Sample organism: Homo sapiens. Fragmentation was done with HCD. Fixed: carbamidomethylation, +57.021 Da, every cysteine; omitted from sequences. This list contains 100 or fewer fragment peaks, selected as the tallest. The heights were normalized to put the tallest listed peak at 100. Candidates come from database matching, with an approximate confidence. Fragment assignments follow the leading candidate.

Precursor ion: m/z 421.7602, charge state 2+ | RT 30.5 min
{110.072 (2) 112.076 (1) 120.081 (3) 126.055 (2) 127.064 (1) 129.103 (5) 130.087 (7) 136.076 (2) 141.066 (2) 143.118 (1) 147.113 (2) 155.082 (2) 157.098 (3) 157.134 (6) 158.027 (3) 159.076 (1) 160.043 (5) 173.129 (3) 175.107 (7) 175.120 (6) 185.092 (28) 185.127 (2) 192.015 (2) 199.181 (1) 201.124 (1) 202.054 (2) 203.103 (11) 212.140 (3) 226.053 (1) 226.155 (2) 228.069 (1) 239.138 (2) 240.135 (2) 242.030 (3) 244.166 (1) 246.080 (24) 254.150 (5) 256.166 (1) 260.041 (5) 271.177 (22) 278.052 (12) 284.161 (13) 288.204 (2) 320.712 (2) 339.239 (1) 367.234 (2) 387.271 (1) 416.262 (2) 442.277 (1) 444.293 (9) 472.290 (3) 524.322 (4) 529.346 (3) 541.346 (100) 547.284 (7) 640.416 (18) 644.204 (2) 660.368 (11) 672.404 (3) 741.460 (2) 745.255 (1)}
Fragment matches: y1 +R at 175.120; y2 +I at 288.204; y3 +V at 387.271; y4 +G at 444.293; y5 +P at 541.346; y5^2 at 271.177; y6 +V at 640.416; y6^2 at 320.712; y7 +T at 741.460; b2 +TT at 203.103; y5-17 at 524.322; b2-18 at 185.092; b3-18 at 284.161; a2 at 175.107; int GV-28 at 129.103; int PG at 155.082; int GV at 157.098; int TV-28 at 173.129; int TV at 201.124; int VPG at 254.150; int PGVI at 367.234
ID: TTVPGVIR
Certainty: secure
Other contenders: n/a
Elemental formula: C37H67N11O11
Precursor error: +4.4 ppm
Bonds covered: 7 of 7
Protein match: Developmentally-regulated GTP-binding protein 1 (DRG1, Q9Y295)
Location: 100-107
Protein's organism: Homo sapiens